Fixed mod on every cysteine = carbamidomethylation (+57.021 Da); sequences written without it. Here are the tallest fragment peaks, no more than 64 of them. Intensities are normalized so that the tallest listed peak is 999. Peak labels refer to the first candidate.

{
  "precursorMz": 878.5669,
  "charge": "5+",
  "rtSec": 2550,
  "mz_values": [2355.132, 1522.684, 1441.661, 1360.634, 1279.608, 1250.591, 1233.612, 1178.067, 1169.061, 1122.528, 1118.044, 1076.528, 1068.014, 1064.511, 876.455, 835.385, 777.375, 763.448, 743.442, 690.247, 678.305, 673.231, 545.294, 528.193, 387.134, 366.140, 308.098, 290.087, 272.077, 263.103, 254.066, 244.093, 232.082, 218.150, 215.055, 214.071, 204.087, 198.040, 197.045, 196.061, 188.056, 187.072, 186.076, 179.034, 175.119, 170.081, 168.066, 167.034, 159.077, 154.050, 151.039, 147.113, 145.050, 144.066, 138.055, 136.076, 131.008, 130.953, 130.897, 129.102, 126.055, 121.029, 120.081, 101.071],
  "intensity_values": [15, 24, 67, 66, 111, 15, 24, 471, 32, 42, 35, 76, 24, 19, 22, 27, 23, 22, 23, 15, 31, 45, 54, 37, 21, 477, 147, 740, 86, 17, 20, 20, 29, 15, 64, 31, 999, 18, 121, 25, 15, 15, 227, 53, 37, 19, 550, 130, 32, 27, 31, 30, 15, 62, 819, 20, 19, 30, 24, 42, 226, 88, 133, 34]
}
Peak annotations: 204.087 [HexNAc oxonium], 138.055 [HexNAc fragment oxonium], 290.087 [NeuGc-H2O oxonium], 168.066 [HexNAc-2H2O oxonium], 366.140 [HexHexNAc oxonium], 1178.067 [Y1(2+)], 186.076 [HexNAc-H2O oxonium], 308.098 [NeuGc oxonium], 1279.608 [Y2(2+)], 1076.528 [Y0(2+)], 1441.661 [Y4(2+)], 1360.634 [Y3(2+)], 144.066 [HexNAc fragment oxonium], 1122.528 [b11], 175.119 [y1], 528.193 [Hex2HexNAc oxonium], 101.071 [imm Q], 159.077 [int(GT)], 1522.684 [Y5(2+)], 876.455 [b9], 136.076 [imm Y], 244.093 [int(EN)], 1250.591 [b13], 187.072 [int(GE)], 2355.132 [Y1]
ID: YKGTAGNALMDGASQLVGEN[+2236.7623]R (90%)
Modified residues: an N-glycan of composition HexNAc4Hex5NeuGc2 on N20; Elemental formula: C173H282N34O95S; Calculated mass: 4387.8001 Da; Mass error: -0.5 ppm; Bond coverage: 4 of 20; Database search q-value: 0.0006; Source protein: Fibrinogen beta chain (Fgb, Q8K0E8); Residues: 365-385; Order taken from the database: Y1-L9, M10-D11, G12-A13, S14-N20

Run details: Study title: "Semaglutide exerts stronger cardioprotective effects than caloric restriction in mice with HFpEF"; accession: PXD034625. The analysed material came from Mus musculus. Sample conditions: material: blood plasma. Proteolysis: trypsin. Tandem mass spectra were obtained by HCD.